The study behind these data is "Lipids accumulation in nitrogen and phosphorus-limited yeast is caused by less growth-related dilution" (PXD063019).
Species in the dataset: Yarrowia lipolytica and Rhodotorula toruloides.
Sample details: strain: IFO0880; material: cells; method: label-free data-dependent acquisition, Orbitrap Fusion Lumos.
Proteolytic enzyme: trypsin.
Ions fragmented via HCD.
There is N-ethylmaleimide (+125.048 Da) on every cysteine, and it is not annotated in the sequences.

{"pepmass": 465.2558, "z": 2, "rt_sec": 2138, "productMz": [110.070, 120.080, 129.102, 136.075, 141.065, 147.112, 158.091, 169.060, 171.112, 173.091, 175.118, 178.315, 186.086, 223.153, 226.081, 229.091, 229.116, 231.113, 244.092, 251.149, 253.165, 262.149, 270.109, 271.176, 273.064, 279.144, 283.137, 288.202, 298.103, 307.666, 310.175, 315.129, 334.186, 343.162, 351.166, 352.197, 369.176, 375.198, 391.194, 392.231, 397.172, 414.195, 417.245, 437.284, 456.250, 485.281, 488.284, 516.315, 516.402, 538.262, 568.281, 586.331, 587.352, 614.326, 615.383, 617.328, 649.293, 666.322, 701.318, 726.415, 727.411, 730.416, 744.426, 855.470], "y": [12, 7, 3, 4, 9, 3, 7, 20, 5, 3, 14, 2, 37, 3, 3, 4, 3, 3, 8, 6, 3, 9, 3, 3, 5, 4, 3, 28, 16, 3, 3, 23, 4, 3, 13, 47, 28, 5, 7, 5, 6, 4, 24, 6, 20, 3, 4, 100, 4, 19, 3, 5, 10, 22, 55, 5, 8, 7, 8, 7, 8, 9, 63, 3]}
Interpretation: ANEVVELR
Confidence in the match: 0.99
Modifications: none | Mass error: -0.8 ppm | Explained intensity: 58% | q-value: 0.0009 | Order not shown by the fragments: A1-N2
Peaks accounted for: y1 175.118, y2 288.202, y3 417.245, y4 516.315, y5 615.383, y6 744.426, b2 186.086, b3 315.129, b4 414.195, y2-NH3 271.176, y6-H2O 726.415, y6-NH3 727.411, b2-NH3 169.060, b3-NH3 298.103, b4-NH3 397.172, a2 158.091, parent-H2O++ 456.250, int NE-H2O 226.081, int EV 229.116, int NE 244.092, int NEV 343.162